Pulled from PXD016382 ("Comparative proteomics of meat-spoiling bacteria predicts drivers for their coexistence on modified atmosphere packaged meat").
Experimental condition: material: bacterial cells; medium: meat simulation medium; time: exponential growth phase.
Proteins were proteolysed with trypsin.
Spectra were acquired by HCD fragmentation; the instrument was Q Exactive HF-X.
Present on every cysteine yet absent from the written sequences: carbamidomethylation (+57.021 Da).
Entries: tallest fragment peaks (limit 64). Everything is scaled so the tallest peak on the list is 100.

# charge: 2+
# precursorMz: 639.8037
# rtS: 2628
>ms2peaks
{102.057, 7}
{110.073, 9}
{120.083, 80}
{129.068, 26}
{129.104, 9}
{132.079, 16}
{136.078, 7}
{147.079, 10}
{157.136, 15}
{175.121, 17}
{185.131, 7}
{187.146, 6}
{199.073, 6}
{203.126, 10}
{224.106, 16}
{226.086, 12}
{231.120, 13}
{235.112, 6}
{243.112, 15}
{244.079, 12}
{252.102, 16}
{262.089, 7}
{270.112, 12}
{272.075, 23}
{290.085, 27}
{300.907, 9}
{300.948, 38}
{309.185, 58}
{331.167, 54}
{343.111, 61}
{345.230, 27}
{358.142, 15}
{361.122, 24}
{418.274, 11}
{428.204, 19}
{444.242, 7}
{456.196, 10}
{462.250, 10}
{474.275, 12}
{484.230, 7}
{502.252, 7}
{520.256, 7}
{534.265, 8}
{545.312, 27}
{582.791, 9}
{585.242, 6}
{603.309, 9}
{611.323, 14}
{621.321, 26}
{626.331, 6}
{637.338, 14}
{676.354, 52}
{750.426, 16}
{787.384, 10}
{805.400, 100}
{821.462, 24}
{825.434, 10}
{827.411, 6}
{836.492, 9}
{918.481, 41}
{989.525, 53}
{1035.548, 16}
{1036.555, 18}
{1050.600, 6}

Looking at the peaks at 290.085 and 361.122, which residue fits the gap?
Between the peaks lies a gap of 71.037, matching alanine (A), for which the residue mass is 71.037.

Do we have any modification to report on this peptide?
No, nothing to report.

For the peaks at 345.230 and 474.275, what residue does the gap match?
A residue mass of 129.043, that of glutamate (E), matches the observed gap of 129.045.

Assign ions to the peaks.
y1 at 175.121; y3 at 345.230; y4 at 474.275; y5 at 545.312; y6 at 676.354; y7 at 805.400; y8 at 918.481; y9 at 989.525; b2 at 290.085; b3 at 361.122; y7-H2O at 787.384; b2-H2O at 272.075; b3-H2O at 343.111; b4-H2O at 456.196; b5-H2O at 585.242; a1 at 102.057; a2 at 262.089

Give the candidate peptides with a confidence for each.
ECAIEMAEGIR
Conf.: firm

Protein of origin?
Putative competence-damage inducible protein (cinA, A0A7Z8G3Z2, Carnobacterium divergens), residues 332 to 342.

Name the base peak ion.
The signal at m/z 805.400 is annotated y7: the last 7 residues (EMAEGIR), charge 1+.

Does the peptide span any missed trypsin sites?
None were missed.